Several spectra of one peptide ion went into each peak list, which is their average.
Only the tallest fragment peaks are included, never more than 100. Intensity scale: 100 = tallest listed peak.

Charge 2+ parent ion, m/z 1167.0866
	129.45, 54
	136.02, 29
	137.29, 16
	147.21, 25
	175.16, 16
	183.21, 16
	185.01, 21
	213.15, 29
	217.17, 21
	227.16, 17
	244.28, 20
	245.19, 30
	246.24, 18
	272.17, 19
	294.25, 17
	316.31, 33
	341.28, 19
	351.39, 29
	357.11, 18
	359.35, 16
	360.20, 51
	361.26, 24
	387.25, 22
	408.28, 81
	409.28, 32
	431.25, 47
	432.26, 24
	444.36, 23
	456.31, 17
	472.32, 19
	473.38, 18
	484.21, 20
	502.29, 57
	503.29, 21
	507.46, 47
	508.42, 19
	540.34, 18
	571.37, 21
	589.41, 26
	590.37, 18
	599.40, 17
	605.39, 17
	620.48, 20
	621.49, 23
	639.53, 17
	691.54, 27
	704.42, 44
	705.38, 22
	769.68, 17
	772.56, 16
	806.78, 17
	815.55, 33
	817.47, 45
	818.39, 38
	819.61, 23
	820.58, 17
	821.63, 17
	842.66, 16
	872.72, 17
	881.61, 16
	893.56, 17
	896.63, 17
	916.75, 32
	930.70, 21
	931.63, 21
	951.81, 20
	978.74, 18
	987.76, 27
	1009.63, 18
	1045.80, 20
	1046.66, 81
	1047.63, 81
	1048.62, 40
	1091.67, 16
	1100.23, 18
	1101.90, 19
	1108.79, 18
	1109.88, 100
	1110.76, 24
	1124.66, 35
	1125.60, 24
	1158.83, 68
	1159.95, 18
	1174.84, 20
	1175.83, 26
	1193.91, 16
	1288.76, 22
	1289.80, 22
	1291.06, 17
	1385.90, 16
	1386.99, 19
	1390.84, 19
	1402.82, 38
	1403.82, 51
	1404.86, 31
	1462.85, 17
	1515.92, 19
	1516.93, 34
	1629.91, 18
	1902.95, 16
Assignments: y1 = 147.21 | b2 = 213.15 | y2 = 294.25 | y3 = 351.39 | b3 = 360.20 | y4 = 408.28 | b4 = 431.25 | b5 = 502.29 | b5 iso1 = 503.29 | y5 = 507.46 | y5 iso1 = 508.42 | b6-H2O = 571.37 | b6 = 589.41 | y6 = 620.48 | y7 = 691.54 | b7 = 704.42 | b7 iso1 = 705.38 | y15(2+) = 815.55 | b8 = 817.47 | y8 = 820.58 | y17(2+) = 916.75 | y19(2+) = 987.76 | y10 = 1046.66 | y21(2+) = 1109.88 | y11 = 1174.84 | y12 = 1288.76 | y13 = 1403.82 | y13 iso1 = 1404.86 | y14 = 1516.93 | y15 = 1629.91 | y18 = 1902.95
Likeliest peptide: DPFAASDLIN[Deamidated]NKPEEALVGGFK
ID confidence: medium, 65%
Competing matches: DPFAASDLINN[Deamidated]KPEEALVGGFK (very low, 35%)
Localization is not certain.

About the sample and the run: This one is from Zea mays. For these spectra the fragmentation method was HCD. Expect fragment mass errors of up to 0.5 m/z.